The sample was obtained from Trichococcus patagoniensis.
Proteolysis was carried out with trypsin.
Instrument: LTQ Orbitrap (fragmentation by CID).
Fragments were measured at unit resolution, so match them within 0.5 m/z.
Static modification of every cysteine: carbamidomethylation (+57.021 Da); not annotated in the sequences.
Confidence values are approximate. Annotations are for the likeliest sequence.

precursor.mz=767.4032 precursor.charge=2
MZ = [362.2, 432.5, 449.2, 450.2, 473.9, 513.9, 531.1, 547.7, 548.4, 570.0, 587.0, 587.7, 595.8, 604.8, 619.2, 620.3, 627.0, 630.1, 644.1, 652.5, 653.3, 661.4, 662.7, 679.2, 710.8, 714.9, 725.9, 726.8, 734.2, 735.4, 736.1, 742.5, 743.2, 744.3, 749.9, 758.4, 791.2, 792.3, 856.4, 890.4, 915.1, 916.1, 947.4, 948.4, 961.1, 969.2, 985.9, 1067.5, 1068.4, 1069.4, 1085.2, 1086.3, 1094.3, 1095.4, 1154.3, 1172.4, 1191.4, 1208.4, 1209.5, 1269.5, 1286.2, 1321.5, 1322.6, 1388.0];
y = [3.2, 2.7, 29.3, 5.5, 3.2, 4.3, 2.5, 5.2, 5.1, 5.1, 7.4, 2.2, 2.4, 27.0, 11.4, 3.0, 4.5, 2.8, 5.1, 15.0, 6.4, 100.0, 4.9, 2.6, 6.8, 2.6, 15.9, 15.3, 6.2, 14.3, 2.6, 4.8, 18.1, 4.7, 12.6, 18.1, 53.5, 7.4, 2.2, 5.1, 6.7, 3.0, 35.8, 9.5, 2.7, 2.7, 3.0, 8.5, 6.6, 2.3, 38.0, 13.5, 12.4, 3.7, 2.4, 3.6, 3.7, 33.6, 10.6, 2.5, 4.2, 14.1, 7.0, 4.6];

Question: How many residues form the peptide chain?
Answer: Length: 15 residues.

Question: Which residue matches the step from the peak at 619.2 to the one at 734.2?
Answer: The gap amounts to 115.0; the matching residue is aspartate (D) at residue mass 115.0.

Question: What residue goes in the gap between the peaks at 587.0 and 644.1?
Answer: Here the gap is 57.1, a match for glycine (G) with its residue mass of 57.0.

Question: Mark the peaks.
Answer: 362.2: y3; 449.2: y4; 450.2: y4 M+1; 531.1: y5-NH3; 547.7: y11^2; 570.0: b5-NH3; 587.0: b5; 604.8: y12^2; 619.2: y6; 620.3: y6 M+1; 644.1: b6; 661.4: y13^2; 710.8: y14^2; 734.2: y7; 743.2: b7; 744.3: b7 M+1; 758.4: p-H2O^2; 791.2: y8; 792.3: y8 M+1; 890.4: y9; 947.4: y10; 948.4: y10 M+1; 969.2: b10-NH3; 1067.5: b11-H2O; 1085.2: b11; 1086.3: b11 M+1; 1094.3: y11; 1095.4: y11 M+1; 1154.3: b12-H2O; 1172.4: b12; 1191.4: y12-NH3; 1208.4: y12; 1209.5: y12 M+1; 1269.5: b13-NH3; 1321.5: y13; 1322.6: y13 M+1

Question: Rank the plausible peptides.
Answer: IVINM[Oxidation]GVGDAVSNTK, confident

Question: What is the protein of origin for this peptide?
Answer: Large ribosomal subunit protein uL5 (rplE, A0A2T5IP92), residues 34 to 48.

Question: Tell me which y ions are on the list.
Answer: y3, y4, y6, y7, y8, y9, y10, y11, y12, y13 and y14.

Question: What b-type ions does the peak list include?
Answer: b5, b6, b7, b11 and b12.

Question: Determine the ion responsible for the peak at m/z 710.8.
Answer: At m/z 710.8: y14^2, corresponding to the last 14 residues (VINMGVGDAVSNTK), charge 2+.